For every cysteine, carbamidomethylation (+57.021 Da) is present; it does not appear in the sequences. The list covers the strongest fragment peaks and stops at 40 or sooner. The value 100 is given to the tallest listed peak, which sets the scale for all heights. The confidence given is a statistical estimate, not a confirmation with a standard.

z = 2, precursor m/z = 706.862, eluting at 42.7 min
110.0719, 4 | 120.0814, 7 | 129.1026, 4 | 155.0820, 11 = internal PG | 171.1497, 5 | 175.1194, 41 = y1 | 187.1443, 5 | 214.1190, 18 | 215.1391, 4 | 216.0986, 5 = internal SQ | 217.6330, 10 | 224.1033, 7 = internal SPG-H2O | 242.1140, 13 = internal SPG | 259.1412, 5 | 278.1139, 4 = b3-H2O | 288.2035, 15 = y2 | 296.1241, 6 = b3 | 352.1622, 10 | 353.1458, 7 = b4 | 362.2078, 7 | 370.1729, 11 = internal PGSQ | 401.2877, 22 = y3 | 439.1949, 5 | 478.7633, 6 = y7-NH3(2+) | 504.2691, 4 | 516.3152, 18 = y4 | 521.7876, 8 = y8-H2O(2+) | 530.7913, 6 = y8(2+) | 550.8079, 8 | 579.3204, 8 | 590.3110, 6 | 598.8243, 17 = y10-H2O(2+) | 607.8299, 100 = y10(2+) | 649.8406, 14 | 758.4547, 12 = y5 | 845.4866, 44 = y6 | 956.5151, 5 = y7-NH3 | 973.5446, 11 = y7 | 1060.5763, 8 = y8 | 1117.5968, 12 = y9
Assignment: [Gln->pyro-Glu]-QSPGSQSK[GG]DLLR
Estimated probability: 99%
Modifications: cyclisation to pyroglutamate on the N-terminus and a diglycine remnant of ubiquitin on K8
Elemental formula: C58H97N19O22
Share of listed intensity explained: 76%
Protein: G2/M phase-specific E3 ubiquitin-protein ligase (G2E3, Q7L622)
Neutral mass: 1411.709 Da

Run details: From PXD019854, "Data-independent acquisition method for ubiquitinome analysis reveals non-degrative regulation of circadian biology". Sample: Homo sapiens. Conditions of this sample: strain: U2OS; material: cells; treatment: MG132 (proteasome inhibitor); dose: 10 µM; time: 4 h; medium: DMEM with 10% fetal bovine serum; extract: diGly (K-ε-GG) antibody enrichment; fraction: pool P2. The sample was digested using trypsin. Fragment spectra were generated by HCD and measured on Q Exactive.